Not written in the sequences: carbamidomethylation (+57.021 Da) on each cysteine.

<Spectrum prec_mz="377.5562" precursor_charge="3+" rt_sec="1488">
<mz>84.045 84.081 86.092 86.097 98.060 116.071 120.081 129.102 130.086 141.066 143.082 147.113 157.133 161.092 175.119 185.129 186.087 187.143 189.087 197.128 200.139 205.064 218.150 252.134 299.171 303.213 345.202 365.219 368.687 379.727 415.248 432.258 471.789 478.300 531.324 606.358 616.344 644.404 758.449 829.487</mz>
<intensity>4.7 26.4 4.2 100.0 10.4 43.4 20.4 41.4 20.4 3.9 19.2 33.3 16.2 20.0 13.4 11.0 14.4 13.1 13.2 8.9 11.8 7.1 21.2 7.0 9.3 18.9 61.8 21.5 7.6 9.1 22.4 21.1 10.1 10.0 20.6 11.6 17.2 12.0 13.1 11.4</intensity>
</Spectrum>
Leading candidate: STIANLVEKR (prob. 99%)
Error: +1.1 ppm; Matched intensity: 43%; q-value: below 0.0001; Protein: Multifunctional fusion protein (cysC, A0A0H3C9Q7)
Explained peaks: immonium E-H2O = 84.045, immonium K-NH3 = 84.081, immonium L/I = 86.097, a2 = 161.092, y1 = 175.119, b2 = 189.087, int. IAN = 299.171, y2 = 303.213, y6++ = 379.727, y7++ = 415.248, y3 = 432.258, y8++ = 471.789, y4 = 531.324, y5 = 644.404, y6 = 758.449, y7 = 829.487

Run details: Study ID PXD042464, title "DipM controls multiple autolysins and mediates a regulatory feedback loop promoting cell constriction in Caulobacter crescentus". Sample species: Caulobacter vibrioides. Experimental condition: strain: NA1000 derivative; material: cells; extract: anti-FLAG co-immunoprecipitation after formaldehyde crosslinking. Proteins were cut into peptides with trypsin. Measured on Q Exactive Plus (HCD).